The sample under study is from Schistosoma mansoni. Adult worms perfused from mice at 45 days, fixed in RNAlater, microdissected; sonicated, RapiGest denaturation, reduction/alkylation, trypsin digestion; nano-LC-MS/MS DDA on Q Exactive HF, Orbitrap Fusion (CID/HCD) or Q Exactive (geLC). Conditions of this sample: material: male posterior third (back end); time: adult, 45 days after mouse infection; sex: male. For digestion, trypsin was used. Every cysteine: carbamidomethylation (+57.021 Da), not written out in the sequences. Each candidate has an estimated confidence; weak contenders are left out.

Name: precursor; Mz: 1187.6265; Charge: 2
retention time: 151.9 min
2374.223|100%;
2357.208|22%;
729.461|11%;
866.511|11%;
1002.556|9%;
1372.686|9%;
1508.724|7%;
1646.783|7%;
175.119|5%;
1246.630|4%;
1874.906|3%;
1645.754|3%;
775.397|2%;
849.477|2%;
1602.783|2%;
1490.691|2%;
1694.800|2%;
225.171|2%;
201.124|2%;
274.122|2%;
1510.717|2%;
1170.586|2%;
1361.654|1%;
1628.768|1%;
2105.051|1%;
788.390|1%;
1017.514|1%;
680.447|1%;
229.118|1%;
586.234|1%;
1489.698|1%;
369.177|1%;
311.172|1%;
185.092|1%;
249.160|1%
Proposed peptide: RLPSIIADNGGYDSADLISQLR (90%)
Modified residues: none
Calculated monoisotopic mass: 2373.2288 Da
Precursor mass error: +4.0 ppm
Intensity explained: 71%
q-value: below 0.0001
Protein: T-complex protein 1 subunit beta (G4VQK1)
Taxon: Schistosoma mansoni
Measured neutral mass: 2373.238 Da
Marked peaks:
- 175.119: y1
- 680.447: b6
- 729.461: y6
- 849.477: b8-NH3
- 866.511: b8
- 1002.556: y9
- 1372.686: b13
- 1508.724: y14
- 1628.768: b16-NH3
- 1694.800: y16
- 2105.051: y20
- 2374.223: precursor